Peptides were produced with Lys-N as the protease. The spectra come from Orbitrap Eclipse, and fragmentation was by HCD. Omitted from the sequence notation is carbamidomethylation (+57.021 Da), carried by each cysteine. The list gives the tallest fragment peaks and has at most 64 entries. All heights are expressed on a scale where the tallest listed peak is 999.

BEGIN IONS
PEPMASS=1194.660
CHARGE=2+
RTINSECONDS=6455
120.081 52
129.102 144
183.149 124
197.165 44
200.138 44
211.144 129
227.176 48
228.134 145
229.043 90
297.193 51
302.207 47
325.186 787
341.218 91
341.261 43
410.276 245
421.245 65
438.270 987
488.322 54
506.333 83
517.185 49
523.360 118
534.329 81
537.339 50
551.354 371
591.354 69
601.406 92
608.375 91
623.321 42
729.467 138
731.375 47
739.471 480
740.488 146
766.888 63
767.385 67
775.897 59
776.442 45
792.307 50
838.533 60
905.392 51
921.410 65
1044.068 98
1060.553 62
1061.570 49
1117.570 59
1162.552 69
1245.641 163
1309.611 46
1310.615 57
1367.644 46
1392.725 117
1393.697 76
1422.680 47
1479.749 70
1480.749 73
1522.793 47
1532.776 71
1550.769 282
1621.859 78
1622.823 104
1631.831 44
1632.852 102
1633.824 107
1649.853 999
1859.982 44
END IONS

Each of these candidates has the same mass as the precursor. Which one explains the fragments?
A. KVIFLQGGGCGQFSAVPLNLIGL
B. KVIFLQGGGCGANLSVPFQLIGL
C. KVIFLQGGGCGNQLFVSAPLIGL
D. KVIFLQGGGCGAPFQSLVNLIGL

Choice A, KVIFLQGGGCGQFSAVPLNLIGL. Series b and y, matched ions: 18 for A, 8 for B, 8 for C and 9 for D.

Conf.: almost certain, 99%
Ion assignments: b16 1649.853; internal PLNL 438.270; internal PLN 325.186; y7 739.471; internal PLNLI 551.354; b15 1550.769; b12 1245.641; internal LN 228.134; b6 729.467; b2-NH3 211.144; b13 1392.725; b16-NH3 1632.852; b20^2 1044.068; b5 601.406; internal LNL 341.218; internal PLNLIG 608.375; a16 1621.859; b14 13C 1480.749; b15-H2O 1532.776; b14 1479.749; b15-NH3^2 767.385; b15-H2O^2 766.888; b10 1060.553; y8 838.533; b11 1117.570; b15^2 775.897; b4 488.322; imm. F 120.081; internal LI 227.176; y3 302.207; b14-H2O^2 731.375; internal LN-CO 200.138; b16-H2O 1631.831; b18 1859.982; b3 341.261; b12^2 623.321